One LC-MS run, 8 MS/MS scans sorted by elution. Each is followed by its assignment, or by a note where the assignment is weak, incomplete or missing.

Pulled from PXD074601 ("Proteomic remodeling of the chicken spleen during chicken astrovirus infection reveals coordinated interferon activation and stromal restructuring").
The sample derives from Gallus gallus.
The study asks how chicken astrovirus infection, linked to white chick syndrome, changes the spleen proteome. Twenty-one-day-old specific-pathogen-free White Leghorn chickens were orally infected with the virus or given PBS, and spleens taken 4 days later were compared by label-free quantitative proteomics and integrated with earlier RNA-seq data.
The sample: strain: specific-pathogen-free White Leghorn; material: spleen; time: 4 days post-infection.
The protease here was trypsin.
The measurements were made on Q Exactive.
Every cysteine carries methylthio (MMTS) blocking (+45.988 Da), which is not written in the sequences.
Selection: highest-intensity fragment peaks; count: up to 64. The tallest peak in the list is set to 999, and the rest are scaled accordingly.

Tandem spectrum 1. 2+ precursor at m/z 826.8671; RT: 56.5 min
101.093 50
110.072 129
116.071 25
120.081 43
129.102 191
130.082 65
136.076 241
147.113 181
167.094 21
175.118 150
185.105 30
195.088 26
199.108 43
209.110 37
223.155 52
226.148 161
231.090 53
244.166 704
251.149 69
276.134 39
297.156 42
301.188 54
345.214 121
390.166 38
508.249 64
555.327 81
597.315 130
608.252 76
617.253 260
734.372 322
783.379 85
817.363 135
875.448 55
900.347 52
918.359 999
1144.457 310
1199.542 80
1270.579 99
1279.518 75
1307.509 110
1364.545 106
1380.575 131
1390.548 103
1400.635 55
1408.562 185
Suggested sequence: SREEDWDPEYTPK selected as M+1
Certainty: 0.99
Species: Gallus gallus
Neutral mass: 1651.720 Da (M+1 peak)
Ion assignments:
101.093 50 none
110.072 129 none
116.071 25 none
120.081 43 none
129.102 191 y1-H2O
130.082 65 none
136.076 241 imm(Y)
147.113 181 y1
167.094 21 none
175.118 150 none
185.105 30 none
195.088 26 none
199.108 43 int TP
209.110 37 none
223.155 52 none
226.148 161 none
231.090 53 none
244.166 704 y2
251.149 69 none
276.134 39 none
297.156 42 none
301.188 54 none
345.214 121 y3
390.166 38 int PEY
508.249 64 none
555.327 81 none
597.315 130 none
608.252 76 none
617.253 260 b5
734.372 322 y6
783.379 85 none
817.363 135 parent-H2O²⁺
875.448 55 none
900.347 52 b7-H2O
918.359 999 b7
1144.457 310 b9
1199.542 80 none
1270.579 99 none
1279.518 75 a10
1307.509 110 b10
1364.545 106 none
1380.575 131 a11
1390.548 103 b11-H2O
1400.635 55 none
1408.562 185 b11

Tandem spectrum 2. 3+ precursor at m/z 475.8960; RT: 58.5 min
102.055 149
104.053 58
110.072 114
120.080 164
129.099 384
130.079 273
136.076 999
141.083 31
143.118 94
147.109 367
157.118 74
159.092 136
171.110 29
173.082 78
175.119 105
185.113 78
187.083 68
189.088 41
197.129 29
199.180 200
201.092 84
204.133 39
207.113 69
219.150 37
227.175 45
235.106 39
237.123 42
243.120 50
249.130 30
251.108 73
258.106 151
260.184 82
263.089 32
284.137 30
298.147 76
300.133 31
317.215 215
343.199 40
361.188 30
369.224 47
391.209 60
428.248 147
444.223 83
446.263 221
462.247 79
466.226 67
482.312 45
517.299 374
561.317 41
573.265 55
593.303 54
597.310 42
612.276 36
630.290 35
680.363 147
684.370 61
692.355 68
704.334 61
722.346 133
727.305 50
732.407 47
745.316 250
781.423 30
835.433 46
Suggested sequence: KWEEGDYAEGLK selected as M+1
Certainty: 0.99
Neutral mass: 1424.666 Da (M+1 peak)
Ion assignments:
102.055 149 imm(E)
104.053 58 none
110.072 114 none
120.080 164 none
129.099 384 none
130.079 273 none
136.076 999 imm(Y)
141.083 31 none
143.118 94 none
147.109 367 none
157.118 74 none
159.092 136 imm(W)
171.110 29 none
173.082 78 none
175.119 105 none
185.113 78 none
187.083 68 none
189.088 41 none
197.129 29 none
199.180 200 none
201.092 84 none
204.133 39 none
207.113 69 none
219.150 37 none
227.175 45 none
235.106 39 none
237.123 42 none
243.120 50 none
249.130 30 none
251.108 73 none
258.106 151 none
260.184 82 none
263.089 32 none
284.137 30 none
298.147 76 none
300.133 31 none
317.215 215 y3
343.199 40 none
361.188 30 none
369.224 47 none
391.209 60 none
428.248 147 y4-H2O
444.223 83 b3
446.263 221 y4
462.247 79 none
466.226 67 none
482.312 45 none
517.299 374 y5
561.317 41 none
573.265 55 b4
593.303 54 none
597.310 42 none
612.276 36 b5-H2O
630.290 35 b5
680.363 147 y6
684.370 61 none
692.355 68 none
704.334 61 none
722.346 133 none
727.305 50 b6-H2O
732.407 47 none
745.316 250 b6
781.423 30 none
835.433 46 none

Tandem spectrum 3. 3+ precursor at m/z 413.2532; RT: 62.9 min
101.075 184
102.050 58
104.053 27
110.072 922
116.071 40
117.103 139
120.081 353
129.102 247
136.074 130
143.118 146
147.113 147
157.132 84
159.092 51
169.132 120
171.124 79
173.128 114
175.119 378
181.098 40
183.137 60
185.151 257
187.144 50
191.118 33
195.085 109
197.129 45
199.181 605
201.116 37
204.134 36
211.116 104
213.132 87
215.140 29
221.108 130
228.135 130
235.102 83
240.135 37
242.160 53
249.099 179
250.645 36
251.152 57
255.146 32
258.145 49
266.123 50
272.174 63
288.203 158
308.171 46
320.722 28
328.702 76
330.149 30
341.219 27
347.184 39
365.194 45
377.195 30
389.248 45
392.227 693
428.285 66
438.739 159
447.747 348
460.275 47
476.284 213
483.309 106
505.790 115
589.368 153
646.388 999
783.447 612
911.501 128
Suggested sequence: LLVQHGLSTLR selected as M+1
Certainty: 0.99
Neutral mass: 1236.738 Da (M+1 peak)
Ion assignments:
101.075 184 none
102.050 58 none
104.053 27 none
110.072 922 imm(H)
116.071 40 none
117.103 139 none
120.081 353 none
129.102 247 none
136.074 130 none
143.118 146 none
147.113 147 none
157.132 84 none
159.092 51 none
169.132 120 none
171.124 79 none
173.128 114 none
175.119 378 y1
181.098 40 none
183.137 60 none
185.151 257 none
187.144 50 int TL-CO
191.118 33 none
195.085 109 none
197.129 45 int TL-H2O
199.181 605 a2
201.116 37 none
204.134 36 none
211.116 104 none
213.132 87 none
215.140 29 int TL
221.108 130 none
228.135 130 int VQ
235.102 83 none
240.135 37 int GLS-H2O
242.160 53 none
249.099 179 none
250.645 36 none
251.152 57 none
255.146 32 none
258.145 49 int GLS
266.123 50 int QH
272.174 63 none
288.203 158 y2
308.171 46 int HGL
320.722 28 none
328.702 76 none
330.149 30 none
341.219 27 int LVQ
347.184 39 none
365.194 45 int VQH
377.195 30 none
389.248 45 y3
392.227 693 y7²⁺
428.285 66 none
438.739 159 none
447.747 348 y8-NH3²⁺
460.275 47 none
476.284 213 y4
483.309 106 none
505.790 115 y9²⁺
589.368 153 y5
646.388 999 y6
783.447 612 y7
911.501 128 y8

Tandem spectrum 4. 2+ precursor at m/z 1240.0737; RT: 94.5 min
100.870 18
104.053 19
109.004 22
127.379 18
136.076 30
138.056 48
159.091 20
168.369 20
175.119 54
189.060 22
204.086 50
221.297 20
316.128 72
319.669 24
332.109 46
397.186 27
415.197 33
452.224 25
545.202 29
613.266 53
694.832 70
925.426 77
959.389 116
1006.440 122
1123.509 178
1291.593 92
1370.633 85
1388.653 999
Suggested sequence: EWVESMGGTIPPAPASTSTDETSK selected as M+1
Certainty: 0.60
Competing matches: none of these, probability 0.40
Neutral mass: 2478.133 Da (M+1 peak)
Ion assignments:
100.870 18 none
104.053 19 imm(M)
109.004 22 none
127.379 18 none
136.076 30 none
138.056 48 none
159.091 20 imm(W)
168.369 20 none
175.119 54 none
189.060 22 none
204.086 50 none
221.297 20 none
316.128 72 b2
319.669 24 none
332.109 46 none
397.186 27 b3-H2O
415.197 33 b3
452.224 25 none
545.202 29 none
613.266 53 b5-H2O
694.832 70 y14²⁺
925.426 77 none
959.389 116 b9-H2O
1006.440 122 none
1123.509 178 y11
1291.593 92 y13
1370.633 85 y14-H2O
1388.653 999 y14

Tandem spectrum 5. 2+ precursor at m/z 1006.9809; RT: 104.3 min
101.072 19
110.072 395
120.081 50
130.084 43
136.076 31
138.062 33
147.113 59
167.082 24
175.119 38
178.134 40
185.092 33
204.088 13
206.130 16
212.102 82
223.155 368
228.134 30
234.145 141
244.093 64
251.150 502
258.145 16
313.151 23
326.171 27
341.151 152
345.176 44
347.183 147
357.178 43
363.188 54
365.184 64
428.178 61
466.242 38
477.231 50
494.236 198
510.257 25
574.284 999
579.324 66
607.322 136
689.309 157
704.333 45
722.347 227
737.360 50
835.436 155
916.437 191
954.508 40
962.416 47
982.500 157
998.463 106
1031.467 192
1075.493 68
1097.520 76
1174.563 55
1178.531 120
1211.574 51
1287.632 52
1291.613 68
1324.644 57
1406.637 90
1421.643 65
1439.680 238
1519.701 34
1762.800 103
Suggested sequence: HLNEIDLFN[Deamidated]NIDPNESK
Certainty: 0.99
Species: Gallus gallus
Neutral mass: 2011.947 Da
Ion assignments:
101.072 19 none
110.072 395 imm(H)
120.081 50 imm(F)
130.084 43 y1-NH3
136.076 31 none
138.062 33 none
147.113 59 y1
167.082 24 none
175.119 38 none
178.134 40 none
185.092 33 none
204.088 13 none
206.130 16 none
212.102 82 int PN
223.155 368 a2
228.134 30 int LN
234.145 141 y2
244.093 64 int NE
251.150 502 b2
258.145 16 none
313.151 23 none
326.171 27 int IDP
341.151 152 none
345.176 44 y3-H2O
347.183 147 b3-H2O
357.178 43 int LNE
363.188 54 y3
365.184 64 none
428.178 61 int PNES
466.242 38 a4
477.231 50 y4
494.236 198 b4
510.257 25 none
574.284 999 y5
579.324 66 a5
607.322 136 b5
689.309 157 y6
704.333 45 b6-H2O
722.347 227 b6
737.360 50 none
835.436 155 b7
916.437 191 y8
954.508 40 a8
962.416 47 none
982.500 157 b8
998.463 106 parent-NH3²⁺
1031.467 192 y9
1075.493 68 none
1097.520 76 b9
1174.563 55 none
1178.531 120 y10
1211.574 51 b10
1287.632 52 none
1291.613 68 y11
1324.644 57 b11
1406.637 90 y12
1421.643 65 none
1439.680 238 b12
1519.701 34 none
1762.800 103 y15

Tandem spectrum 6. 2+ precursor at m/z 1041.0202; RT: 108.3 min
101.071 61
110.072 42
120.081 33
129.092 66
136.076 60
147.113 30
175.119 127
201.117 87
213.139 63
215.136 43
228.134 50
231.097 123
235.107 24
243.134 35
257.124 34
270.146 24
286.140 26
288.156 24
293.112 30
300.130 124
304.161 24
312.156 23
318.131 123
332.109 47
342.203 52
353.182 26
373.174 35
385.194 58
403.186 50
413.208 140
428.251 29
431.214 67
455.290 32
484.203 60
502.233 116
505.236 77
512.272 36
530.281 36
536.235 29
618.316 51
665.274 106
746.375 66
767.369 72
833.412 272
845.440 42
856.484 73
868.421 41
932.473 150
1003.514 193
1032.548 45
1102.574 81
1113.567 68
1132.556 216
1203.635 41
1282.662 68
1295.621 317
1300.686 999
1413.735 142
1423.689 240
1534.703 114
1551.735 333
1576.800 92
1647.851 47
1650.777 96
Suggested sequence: TESLVQQYEAVSQLNSER
Certainty: 0.90
Species: Gallus gallus
Neutral mass: 2080.026 Da
Ion assignments:
101.071 61 imm(Q)
110.072 42 none
120.081 33 none
129.092 66 none
136.076 60 imm(Y)
147.113 30 none
175.119 127 y1
201.117 87 none
213.139 63 none
215.136 43 none
228.134 50 int VQ
231.097 123 b2
235.107 24 none
243.134 35 none
257.124 34 int QQ
270.146 24 none
286.140 26 none
288.156 24 none
293.112 30 int YE
300.130 124 none
304.161 24 y2
312.156 23 none
318.131 123 b3
332.109 47 none
342.203 52 none
353.182 26 none
373.174 35 none
385.194 58 none
403.186 50 none
413.208 140 b4-H2O
428.251 29 int SLVQ
431.214 67 b4
455.290 32 none
484.203 60 none
502.233 116 none
505.236 77 y4
512.272 36 b5-H2O
530.281 36 b5
536.235 29 none
618.316 51 y5
665.274 106 none
746.375 66 y6
767.369 72 y13-H2O²⁺
833.412 272 y7
845.440 42 none
856.484 73 none
868.421 41 none
932.473 150 y8
1003.514 193 y9
1032.548 45 none
1102.574 81 none
1113.567 68 none
1132.556 216 y10
1203.635 41 none
1282.662 68 none
1295.621 317 y11
1300.686 999 none
1413.735 142 none
1423.689 240 y12
1534.703 114 y13-NH3
1551.735 333 y13
1576.800 92 b14
1647.851 47 none
1650.777 96 none

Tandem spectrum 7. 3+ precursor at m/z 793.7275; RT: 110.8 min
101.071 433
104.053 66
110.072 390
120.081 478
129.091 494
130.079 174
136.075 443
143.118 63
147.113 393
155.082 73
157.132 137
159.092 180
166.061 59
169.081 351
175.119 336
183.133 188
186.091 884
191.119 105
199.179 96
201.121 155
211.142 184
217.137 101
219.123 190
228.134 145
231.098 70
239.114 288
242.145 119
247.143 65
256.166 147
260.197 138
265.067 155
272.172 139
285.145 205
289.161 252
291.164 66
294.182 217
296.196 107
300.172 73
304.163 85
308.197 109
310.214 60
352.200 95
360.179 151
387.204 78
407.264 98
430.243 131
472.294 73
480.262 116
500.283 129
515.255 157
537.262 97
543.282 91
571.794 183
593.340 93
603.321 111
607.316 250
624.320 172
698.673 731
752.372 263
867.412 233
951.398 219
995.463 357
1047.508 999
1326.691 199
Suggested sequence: GQVPPLVTTDCLIQDQGHASPR selected as M+1
Certainty: 0.90
Species: Gallus gallus
Neutral mass: 2378.161 Da (M+1 peak)
Ion assignments:
101.071 433 imm(Q)
104.053 66 none
110.072 390 imm(H)
120.081 478 none
129.091 494 none
130.079 174 none
136.075 443 none
143.118 63 none
147.113 393 none
155.082 73 none
157.132 137 none
159.092 180 none
166.061 59 none
169.081 351 none
175.119 336 y1
183.133 188 none
186.091 884 b2
191.119 105 none
199.179 96 none
201.121 155 none
211.142 184 none
217.137 101 none
219.123 190 none
228.134 145 none
231.098 70 none
239.114 288 none
242.145 119 none
247.143 65 none
256.166 147 none
260.197 138 none
265.067 155 none
272.172 139 y2
285.145 205 none
289.161 252 none
291.164 66 none
294.182 217 int VPP
296.196 107 none
300.172 73 none
304.163 85 none
308.197 109 int PPL
310.214 60 int PLV
352.200 95 none
360.179 151 none
387.204 78 none
407.264 98 int VPPL
430.243 131 y4
472.294 73 none
480.262 116 none
500.283 129 none
515.255 157 none
537.262 97 none
543.282 91 none
571.794 183 none
593.340 93 none
603.321 111 none
607.316 250 none
624.320 172 y6
698.673 731 y19³⁺
752.372 263 y7
867.412 233 y8
951.398 219 none
995.463 357 y9
1047.508 999 y19²⁺
1326.691 199 none

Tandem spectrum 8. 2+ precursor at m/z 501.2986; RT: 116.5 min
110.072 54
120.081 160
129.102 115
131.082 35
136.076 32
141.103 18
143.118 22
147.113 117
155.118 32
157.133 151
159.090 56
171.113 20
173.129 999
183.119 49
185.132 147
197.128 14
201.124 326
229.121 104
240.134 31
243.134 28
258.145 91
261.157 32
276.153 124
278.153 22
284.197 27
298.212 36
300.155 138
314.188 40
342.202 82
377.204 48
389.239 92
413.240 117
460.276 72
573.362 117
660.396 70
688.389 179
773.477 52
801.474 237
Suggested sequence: SLLDLALEK
Certainty: 0.99
Neutral mass: 1000.583 Da
Ion assignments:
110.072 54 none
120.081 160 none
129.102 115 y1-H2O
131.082 35 none
136.076 32 none
141.103 18 none
143.118 22 none
147.113 117 y1
155.118 32 none
157.133 151 none
159.090 56 none
171.113 20 none
173.129 999 a2
183.119 49 none
185.132 147 none
197.128 14 none
201.124 326 b2
229.121 104 none
240.134 31 none
243.134 28 int LE
258.145 91 y2-H2O
261.157 32 none
276.153 124 y2
278.153 22 none
284.197 27 none
298.212 36 int LAL
300.155 138 int DLA
314.188 40 none
342.202 82 int LLD
377.204 48 none
389.239 92 y3
413.240 117 int LDLA
460.276 72 y4
573.362 117 y5
660.396 70 none
688.389 179 y6
773.477 52 none
801.474 237 y7